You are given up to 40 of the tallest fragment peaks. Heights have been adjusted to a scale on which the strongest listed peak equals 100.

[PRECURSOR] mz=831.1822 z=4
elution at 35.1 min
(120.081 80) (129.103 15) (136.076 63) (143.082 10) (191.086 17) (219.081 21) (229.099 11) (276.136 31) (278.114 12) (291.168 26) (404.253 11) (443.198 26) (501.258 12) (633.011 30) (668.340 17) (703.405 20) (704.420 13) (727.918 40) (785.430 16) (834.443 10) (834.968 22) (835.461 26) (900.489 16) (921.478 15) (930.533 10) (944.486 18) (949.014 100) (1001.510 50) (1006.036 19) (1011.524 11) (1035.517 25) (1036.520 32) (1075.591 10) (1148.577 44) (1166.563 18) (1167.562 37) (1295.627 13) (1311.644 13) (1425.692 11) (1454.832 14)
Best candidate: DGRPLEYIGFYNPMVDPAEVKIDAEKVQK
Reliability: very likely
Alternatives: n/a
PTMs: none
Chemical formula: C150H233N37O46S
Monoisotopic mass: 3320.6751 Da
Matched intensity: 65%
Backbone bonds with an ion: 11 of 28
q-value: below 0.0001
Precursor neutral mass: 3320.700 Da
Fragment assignments:
mz,ion
949.014,y17^2
120.081,imm. F
136.076,imm. Y
1001.510,b9
1148.577,b10
727.918,y13^2
633.011,y17^3
443.198,int(PMVD)
834.968,y15^2
1006.036,y18^2
944.486,b8
668.340,b6
785.430,y14^2
900.489,y16^2
129.103,y1-18
1454.832,y13
1311.644,b11
278.114,int(YN)
501.258,b9^2
1425.692,b12
229.099,int(PM)
930.533,y8
Likely interfering peptide: SMFQMNSMGLEISGK, charge 2, m/z 830.39; its peaks: b2 219.081, y3 291.168, y4 404.253, y7 703.405, y8 834.443, y9 921.478, y10 1035.517, y11 1166.563

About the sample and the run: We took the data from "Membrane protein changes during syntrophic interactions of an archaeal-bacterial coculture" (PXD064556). The study's record names Nitratidesulfovibrio vulgaris str. Hildenborough and Methanococcus maripaludis S2. Sample conditions: material: whole cells; medium: CCMA medium, anaerobic, 37 °C; time: stationary phase. The peptides come from proteins digested with trypsin. Instrument used: Orbitrap Exploris 480. Fragmentation used: HCD.